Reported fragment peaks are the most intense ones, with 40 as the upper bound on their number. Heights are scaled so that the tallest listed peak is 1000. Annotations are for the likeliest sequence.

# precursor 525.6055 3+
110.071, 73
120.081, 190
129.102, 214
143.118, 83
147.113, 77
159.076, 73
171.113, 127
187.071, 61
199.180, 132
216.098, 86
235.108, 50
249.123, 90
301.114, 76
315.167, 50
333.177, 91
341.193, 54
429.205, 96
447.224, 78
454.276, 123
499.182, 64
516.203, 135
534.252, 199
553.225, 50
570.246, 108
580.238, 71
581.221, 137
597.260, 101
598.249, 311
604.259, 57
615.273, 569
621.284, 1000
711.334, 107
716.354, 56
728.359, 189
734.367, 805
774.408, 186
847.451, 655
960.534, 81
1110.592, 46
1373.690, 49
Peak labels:
147.113: y(1)
333.177: y(3)
447.224: y(4)
534.252: y(5)
621.284: y(6)
734.367: y(7)
847.451: y(8)
960.534: y(9)
187.071: b(2)
301.114: b(3)
516.203: b(5)
615.273: b(6)
728.359: b(7)
129.102: y(1)-18
315.167: y(3)-18
429.205: y(4)-18
604.259: y(6)-17
716.354: y(7)-18
499.182: b(5)-17
597.260: b(6)-18
598.249: b(6)-17
711.334: b(7)-17
159.076: a(2)
216.098: int NT
Proposed peptide: N(+0.98)ANTNVIILSSNGEK
Assignment confidence: 90%
Competing matches: NAN(+0.98)TNVIILSSNGEK 10%
Modified residues: deamidation on N1
Monoisotopic mass: 1573.7948 Da
Mass error: -0.1 ppm
Matched intensity: 77%
Bond coverage: 11 of 14
From protein: Protein involved in gliding motility SprC (SAMN05444388_108160, A0A1M5RIS8)
Protein's organism: Flavobacterium johnsoniae
Precursor neutral mass: 1573.795 Da
Order not shown by the fragments: N1-A2, T4-N5, G13-E14

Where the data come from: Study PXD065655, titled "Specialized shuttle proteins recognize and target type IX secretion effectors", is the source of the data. Sampled organism(s): Flavobacterium johnsoniae. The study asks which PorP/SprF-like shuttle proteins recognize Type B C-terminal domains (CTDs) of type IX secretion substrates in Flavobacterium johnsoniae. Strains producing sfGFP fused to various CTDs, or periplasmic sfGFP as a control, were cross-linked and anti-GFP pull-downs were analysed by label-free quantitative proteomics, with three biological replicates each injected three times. The sample: strain: CJ1827 (streptomycin-resistant derivative of ATCC 17061); material: cell lysate; medium: Casitone Yeast Extract (CYE); extract: anti-GFP co-immunoprecipitation after DSSO cross-linking. The proteins were cleaved with trypsin. Instrument used: Q Exactive Plus. Note that fragments of known charge are reported as if singly charged.